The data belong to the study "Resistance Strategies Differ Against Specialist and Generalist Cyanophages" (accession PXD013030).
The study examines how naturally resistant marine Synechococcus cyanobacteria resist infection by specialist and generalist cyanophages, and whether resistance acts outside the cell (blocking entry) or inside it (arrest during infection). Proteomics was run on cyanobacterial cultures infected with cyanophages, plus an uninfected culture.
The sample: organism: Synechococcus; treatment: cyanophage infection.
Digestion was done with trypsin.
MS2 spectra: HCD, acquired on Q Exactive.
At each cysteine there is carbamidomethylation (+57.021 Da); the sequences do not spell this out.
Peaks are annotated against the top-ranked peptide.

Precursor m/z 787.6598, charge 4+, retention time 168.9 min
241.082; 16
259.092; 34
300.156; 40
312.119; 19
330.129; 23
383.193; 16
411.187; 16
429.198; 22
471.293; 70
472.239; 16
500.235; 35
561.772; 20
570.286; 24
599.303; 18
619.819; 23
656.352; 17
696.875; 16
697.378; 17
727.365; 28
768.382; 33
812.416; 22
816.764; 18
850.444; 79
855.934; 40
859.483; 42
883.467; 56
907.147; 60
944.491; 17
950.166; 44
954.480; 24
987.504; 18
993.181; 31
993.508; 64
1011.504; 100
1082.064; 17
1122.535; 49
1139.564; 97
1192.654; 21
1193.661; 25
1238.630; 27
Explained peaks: internal EE-18 at 241.08; internal EE at 259.09; b3 at 300.16; internal EEA-18 at 312.12; internal EEA at 330.13; b4-18 at 411.19; b4 at 429.20; y5 at 471.29; a5 at 472.24; b5 at 500.24; y11-17(2+) at 561.77; y11(2+) at 570.29; b6 at 599.30; y12(2+) at 619.82; y14(2+) at 727.37; y7 at 768.38; y16(2+) at 812.42; y23(3+) at 816.76; y24(3+) at 850.44; y17(2+) at 855.93; y25(3+) at 883.47; y26(3+) at 907.15; y27(3+) at 950.17; y9 at 954.48; y28(3+) at 993.18; y28(3+) 13C at 993.51; y10 at 1011.50; y21(2+) at 1082.06; y11-17 at 1122.54; y11 at 1139.56; y12 at 1238.63
Peptide: GLEEAVTERPELLSGLNTVQGSVCHPGVAK
Estimated probability: 99%
Modified residues: only the fixed ones
Formula: C134H223N39O46S
Bond coverage: 16 of 29
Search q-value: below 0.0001
Residues whose order the peaks leave open: G1-L2, E8-R9, P10-L13, G15-L16, N17-T18, S22-V23, C24-H25, P26-K30